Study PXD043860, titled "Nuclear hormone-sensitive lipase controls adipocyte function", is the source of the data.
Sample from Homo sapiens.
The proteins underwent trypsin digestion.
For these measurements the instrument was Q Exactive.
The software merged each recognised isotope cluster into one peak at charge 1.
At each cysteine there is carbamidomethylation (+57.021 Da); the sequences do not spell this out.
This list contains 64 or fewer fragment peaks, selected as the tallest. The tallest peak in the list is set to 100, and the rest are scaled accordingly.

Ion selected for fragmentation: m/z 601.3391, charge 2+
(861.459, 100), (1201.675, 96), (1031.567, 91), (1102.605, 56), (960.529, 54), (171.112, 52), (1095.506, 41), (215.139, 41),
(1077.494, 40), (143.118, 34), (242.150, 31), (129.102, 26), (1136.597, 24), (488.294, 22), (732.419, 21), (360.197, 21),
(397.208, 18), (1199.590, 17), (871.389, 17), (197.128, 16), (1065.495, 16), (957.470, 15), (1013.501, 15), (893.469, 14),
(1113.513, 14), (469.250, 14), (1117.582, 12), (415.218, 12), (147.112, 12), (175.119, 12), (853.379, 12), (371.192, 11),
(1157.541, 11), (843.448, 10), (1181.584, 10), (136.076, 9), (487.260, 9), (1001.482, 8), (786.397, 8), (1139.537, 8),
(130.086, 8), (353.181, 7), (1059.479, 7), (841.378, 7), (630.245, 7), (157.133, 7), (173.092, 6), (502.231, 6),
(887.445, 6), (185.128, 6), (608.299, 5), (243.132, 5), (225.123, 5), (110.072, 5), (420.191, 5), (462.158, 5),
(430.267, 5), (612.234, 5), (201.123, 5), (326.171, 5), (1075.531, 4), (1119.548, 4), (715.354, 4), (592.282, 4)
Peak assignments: y1 +R 175.12, y3 +GQ 360.20, y4 +K 488.29, y6 +ML 732.42, y7 +E 861.46, y8 +V 960.53, y9 +A 1031.57, y10 +A 1102.61, b2 +VA 171.11, b3 +A 242.15, y7-H2O 843.45, a2 143.12, p 1201.68, AAVE internal 371.19
Putative IDs:
1. VAAVEMLKGQR: secure, 99%
Modified residues: none; Chemical formula: C51H92N16O15S; Monoisotopic mass: 1200.6649 Da; Bond coverage: 8 of 10; Measured neutral mass: 1200.664 Da; Residues whose order the peaks leave open: M6-L7, G9-Q10